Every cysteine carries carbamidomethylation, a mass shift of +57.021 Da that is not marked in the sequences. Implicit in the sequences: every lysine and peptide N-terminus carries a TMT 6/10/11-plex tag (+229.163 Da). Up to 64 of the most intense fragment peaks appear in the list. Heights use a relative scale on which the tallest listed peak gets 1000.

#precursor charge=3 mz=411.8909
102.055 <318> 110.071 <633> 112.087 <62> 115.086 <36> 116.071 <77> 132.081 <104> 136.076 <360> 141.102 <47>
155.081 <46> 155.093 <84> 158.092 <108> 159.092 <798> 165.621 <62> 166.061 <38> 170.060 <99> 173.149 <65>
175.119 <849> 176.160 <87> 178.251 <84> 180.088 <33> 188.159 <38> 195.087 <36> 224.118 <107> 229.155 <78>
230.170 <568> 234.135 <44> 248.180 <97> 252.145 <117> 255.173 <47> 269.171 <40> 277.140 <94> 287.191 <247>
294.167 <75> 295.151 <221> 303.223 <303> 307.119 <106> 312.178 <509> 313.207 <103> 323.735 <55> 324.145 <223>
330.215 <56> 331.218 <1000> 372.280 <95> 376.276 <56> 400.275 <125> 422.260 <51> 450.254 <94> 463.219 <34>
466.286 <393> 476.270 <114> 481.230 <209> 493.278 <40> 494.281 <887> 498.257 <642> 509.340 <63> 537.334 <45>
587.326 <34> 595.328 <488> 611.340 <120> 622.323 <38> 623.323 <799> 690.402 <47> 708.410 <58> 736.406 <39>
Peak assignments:
102.06,imm(E)
110.07,imm(H)
112.09,imm(R-NH3)
136.08,imm(Y)
158.09,y1-NH3
159.09,imm(W)
175.12,y1
230.17,cleaved tag
294.17,y2-H2O
295.15,y2-NH3
303.22,a1
312.18,y2
324.15,int. WH
331.22,b1
466.29,a2
476.27,b2-H2O
481.23,y3-NH3
494.28,b2
498.26,y3
595.33,a3
611.34,y4
623.32,b3
708.41,a4
736.41,b4
Suggested sequence: TYEIWHR
Confidence: 99%
PTMs: only the fixed ones
Molecular formula: C55[13C]4H85N14[15N]O14
Error: +0.3 ppm
Explained intensity: 77%
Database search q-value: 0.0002
Protein: Chromodomain-helicase-DNA-binding protein 4 (CHD4, Q14839)
Organism: Homo sapiens
Neutral mass: 1232.651 Da

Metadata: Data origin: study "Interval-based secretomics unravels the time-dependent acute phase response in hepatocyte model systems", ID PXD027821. Taxon: Homo sapiens. Protease for the digest: trypsin. The experiment used Q Exactive as its mass spectrometer.